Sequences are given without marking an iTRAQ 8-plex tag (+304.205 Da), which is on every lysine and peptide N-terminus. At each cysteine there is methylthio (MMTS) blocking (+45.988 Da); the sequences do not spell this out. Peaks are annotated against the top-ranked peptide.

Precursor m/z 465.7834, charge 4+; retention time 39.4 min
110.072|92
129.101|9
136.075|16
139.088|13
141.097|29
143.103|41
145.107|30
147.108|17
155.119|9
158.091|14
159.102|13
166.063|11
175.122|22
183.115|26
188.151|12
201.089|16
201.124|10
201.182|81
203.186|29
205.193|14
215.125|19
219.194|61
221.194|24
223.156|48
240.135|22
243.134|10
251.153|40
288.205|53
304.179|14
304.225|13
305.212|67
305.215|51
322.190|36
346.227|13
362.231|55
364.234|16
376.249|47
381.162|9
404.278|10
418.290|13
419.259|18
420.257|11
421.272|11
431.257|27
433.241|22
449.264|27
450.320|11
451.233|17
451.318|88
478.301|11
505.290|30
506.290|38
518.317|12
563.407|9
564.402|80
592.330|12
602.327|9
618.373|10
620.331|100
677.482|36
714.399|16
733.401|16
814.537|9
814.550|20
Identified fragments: 110.072 -> imm(H), 305.212 -> tag ion, 362.231 -> b1, 364.234 -> int IHI, 421.272 -> a2, 431.257 -> b2-H2O, 449.264 -> b2, 451.233 -> int EAIH, 451.318 -> y1, 478.301 -> a3, 506.290 -> b3, 564.402 -> y2, 592.330 -> b9++, 602.327 -> b4-H2O, 620.331 -> b4, 677.482 -> y3, 733.401 -> b5, 814.550 -> y4
Assignment: GSGNLEAIHIIK
Probability: 99%
Alternatives: none
Theoretical neutral mass: 1859.1090 Da
Mass error: -2.4 ppm
Backbone bonds with an ion: 9 of 11
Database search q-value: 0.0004
Protein: T-complex protein 1 subunit beta (CCT2, P78371)
Protein positions: 192-203
Taxon: Homo sapiens
Precursor neutral mass: 1859.104 Da
Order not shown by the fragments: E6-I8

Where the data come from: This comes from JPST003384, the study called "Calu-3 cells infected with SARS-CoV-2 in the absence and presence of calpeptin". Species: Homo sapiens. Sample conditions: strain: Calu-3; material: cells. The peptides result from digestion with trypsin. Measurements were performed with TripleTOF 5600 as the instrument.